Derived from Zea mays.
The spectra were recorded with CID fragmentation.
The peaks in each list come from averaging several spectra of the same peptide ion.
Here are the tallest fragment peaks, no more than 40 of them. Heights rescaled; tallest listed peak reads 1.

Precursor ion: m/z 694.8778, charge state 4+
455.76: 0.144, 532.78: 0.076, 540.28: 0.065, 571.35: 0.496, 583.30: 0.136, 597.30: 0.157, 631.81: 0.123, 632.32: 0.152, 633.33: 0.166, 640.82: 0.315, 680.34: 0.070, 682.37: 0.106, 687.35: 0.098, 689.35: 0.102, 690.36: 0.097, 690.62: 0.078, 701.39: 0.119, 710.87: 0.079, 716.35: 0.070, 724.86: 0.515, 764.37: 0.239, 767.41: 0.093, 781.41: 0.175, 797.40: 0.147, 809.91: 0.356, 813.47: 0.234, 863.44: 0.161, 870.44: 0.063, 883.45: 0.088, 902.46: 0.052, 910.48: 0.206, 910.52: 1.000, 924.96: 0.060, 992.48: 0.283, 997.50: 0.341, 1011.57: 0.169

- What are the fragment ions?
  y5 571.35; y7 +LE 813.47; y8 +P 910.52; y8(2+) 455.76; y9 +T 1011.57; b9(2+) 532.78; b10(2+) +E 597.30; b11(2+) +S 640.82; b12(2+) +P 689.35; b13(2+) +A 724.86; b14(2+) +L 781.41; b15(2+) +G 809.91; b15(3+) 540.28; b16(2+) +F 883.45; b22(3+) 797.40; b11-H2O(2+) 631.81; b12-H2O(2+) 680.34; b13-NH3(2+) 716.35; b17-H2O(2+) 924.96; precursor-H2O(4+) 690.36; precursor-NH3(4+) 690.62; b11-H2O(2+) iso1 632.32

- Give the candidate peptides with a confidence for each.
  HVVHVHQNLESPALGFTPLEPSVLR [secure, 99%]

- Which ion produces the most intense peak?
  m/z 910.52: y8, the last 8 residues (PLEPSVLR), charge 1+.

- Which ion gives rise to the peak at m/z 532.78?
  The m/z 532.78 peak is b9(2+), meaning the first 9 residues (HVVHVHQNL), charge 2+.